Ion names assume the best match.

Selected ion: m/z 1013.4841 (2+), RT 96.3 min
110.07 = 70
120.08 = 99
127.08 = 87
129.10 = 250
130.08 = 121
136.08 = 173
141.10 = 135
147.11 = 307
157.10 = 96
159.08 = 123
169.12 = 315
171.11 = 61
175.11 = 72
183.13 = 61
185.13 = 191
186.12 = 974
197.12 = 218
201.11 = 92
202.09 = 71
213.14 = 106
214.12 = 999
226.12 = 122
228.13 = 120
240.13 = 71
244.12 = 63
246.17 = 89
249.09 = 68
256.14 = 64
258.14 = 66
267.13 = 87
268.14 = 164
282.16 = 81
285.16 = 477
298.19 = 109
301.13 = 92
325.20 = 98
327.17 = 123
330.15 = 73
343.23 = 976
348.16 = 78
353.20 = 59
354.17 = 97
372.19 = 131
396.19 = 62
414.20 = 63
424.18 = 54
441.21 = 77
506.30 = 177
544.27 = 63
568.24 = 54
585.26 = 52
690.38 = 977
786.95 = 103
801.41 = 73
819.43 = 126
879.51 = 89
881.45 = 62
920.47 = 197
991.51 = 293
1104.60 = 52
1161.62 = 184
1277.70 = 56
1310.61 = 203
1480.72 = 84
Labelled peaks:
ion	m/z
y1	147.11
y3	343.23
y4	506.30
y6	690.38
y7	819.43
y8	920.47
y9	991.51
y10	1104.60
y11	1161.62
y12	1310.61
y14	1480.72
b2	214.12
b3	285.16
b4	372.19
y1-H2O	129.10
y7-H2O	801.41
b5-H2O	441.21
b7-H2O	585.26
a2	186.12
internal PSYPV	544.27
Y immonium	136.08
Top hit: NVASSSGLC(mmts)GLATEPSYPVK
Est. probability: 0.99
Molecular formula: C86H140N22O30S2; Mass error: -0.5 ppm; Intensity explained: 62%; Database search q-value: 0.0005; From protein: Actinidain (cyp, Q9ST61); Species: Solanum tuberosum

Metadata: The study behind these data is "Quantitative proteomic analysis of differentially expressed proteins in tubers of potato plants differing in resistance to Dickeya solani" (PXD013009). This sample is of Solanum tuberosum origin. The sample: material: tuber tissue. Peptides were produced with trypsin as the protease. Acquisition was done on Q Exactive.